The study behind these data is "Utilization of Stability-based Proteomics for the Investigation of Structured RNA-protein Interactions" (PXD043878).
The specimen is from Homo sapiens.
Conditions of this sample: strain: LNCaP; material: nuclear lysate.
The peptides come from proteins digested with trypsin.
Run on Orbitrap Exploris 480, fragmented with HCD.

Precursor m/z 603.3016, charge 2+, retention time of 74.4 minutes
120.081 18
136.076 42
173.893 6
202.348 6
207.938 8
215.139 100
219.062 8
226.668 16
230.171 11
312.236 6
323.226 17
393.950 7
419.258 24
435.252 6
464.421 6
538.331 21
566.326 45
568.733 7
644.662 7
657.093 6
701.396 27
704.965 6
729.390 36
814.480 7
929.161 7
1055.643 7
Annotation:
y2	215.14
b1	419.26
b2	566.33
b3	729.39
a2	538.33
a3	701.40
imm. F	120.08
imm. Y	136.08
Peptide: (tmtpro)-NFYLC(mmts)PV
Match probability: 0.85
Lower-ranked matches: something unlisted (prob. 0.15)
Modified residues: a TMTpro tag on the N-terminus and methylthio (MMTS) blocking on C5; Molecular formula: C50[13C]7H85N9[15N]2O13S2; Bonds covered: 4 of 6; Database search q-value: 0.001; From protein: Double-stranded RNA-specific adenosine deaminase (ADAR, P55265); Organism: Homo sapiens; Residues the ladder does not order: L4-C5, P6-V7